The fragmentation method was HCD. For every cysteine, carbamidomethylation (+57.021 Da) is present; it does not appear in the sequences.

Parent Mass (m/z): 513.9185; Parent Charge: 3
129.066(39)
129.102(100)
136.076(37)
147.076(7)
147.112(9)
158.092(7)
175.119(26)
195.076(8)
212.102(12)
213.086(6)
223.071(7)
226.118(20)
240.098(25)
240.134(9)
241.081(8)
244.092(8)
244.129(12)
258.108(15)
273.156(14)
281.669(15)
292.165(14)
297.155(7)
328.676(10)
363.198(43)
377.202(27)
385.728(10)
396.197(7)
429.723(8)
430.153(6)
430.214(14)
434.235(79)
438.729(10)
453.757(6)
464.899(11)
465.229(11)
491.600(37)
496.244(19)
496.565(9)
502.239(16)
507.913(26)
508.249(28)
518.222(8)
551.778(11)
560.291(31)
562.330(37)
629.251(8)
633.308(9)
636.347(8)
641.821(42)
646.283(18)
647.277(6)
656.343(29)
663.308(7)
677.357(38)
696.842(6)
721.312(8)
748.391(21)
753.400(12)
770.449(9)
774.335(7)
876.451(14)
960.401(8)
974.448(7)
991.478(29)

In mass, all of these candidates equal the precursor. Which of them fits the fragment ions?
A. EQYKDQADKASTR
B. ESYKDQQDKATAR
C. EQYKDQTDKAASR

Choose A, EQYKDQADKASTR.

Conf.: 0.99
Assigned peaks: 136.076 -> Imm-Y; 158.092 -> y1-NH3; 175.119 -> y1; 240.098 -> b2-H2O; 241.081 -> b2-NH3; 244.092 -> internal-DQ; 244.129 -> internal-KD; 258.108 -> b2; 273.156 -> y5-NH3++; 281.669 -> y5++; 292.165 -> internal-YK; 363.198 -> y3; 429.723 -> y8-H2O++; 430.153 -> internal-DQAD; 430.214 -> y8-NH3++; 434.235 -> y4; 438.729 -> y8++; 496.244 -> y9++; 507.913 -> parent-H2O+++; 508.249 -> parent-H2O+++ iso1; 551.778 -> y10-NH3++; 560.291 -> y10++; 562.330 -> y5; 633.308 -> y11-NH3++; 641.821 -> y11++; 646.283 -> b5-H2O; 677.357 -> y6; 696.842 -> y12-H2O++; 748.391 -> y7; 774.335 -> b6-H2O; 876.451 -> y8; 960.401 -> b8-H2O; 974.448 -> y9-NH3; 991.478 -> y9